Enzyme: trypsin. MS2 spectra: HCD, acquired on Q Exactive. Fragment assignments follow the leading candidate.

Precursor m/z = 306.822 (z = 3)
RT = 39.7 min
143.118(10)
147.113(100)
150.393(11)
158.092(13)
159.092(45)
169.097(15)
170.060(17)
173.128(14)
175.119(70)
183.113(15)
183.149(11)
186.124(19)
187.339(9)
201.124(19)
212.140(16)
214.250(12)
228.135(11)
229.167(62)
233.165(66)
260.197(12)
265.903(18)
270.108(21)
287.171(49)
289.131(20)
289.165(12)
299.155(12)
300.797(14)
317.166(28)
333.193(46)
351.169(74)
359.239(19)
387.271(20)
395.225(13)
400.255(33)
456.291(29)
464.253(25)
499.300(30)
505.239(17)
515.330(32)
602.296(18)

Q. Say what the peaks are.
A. 147.11: y(1)+ +K; 333.19: y(2)+ +W; 505.24: y(4)+ +GD; 602.30: y(5)+ +P; 186.12: b(2)+ +KG; 317.17: b(3)+ +M; 169.10: b(2)-NH3+; 299.16: b(3)-H2O+; 270.11: int. PGD; 159.09: imm(W)

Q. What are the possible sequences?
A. KGMPGDWK (prob. 0.98)

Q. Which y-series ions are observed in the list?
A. y1, y2, y4 and y5.

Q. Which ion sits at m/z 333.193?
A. That peak, m/z 333.193, is y(2)+: the last 2 residues (WK), charge 1+.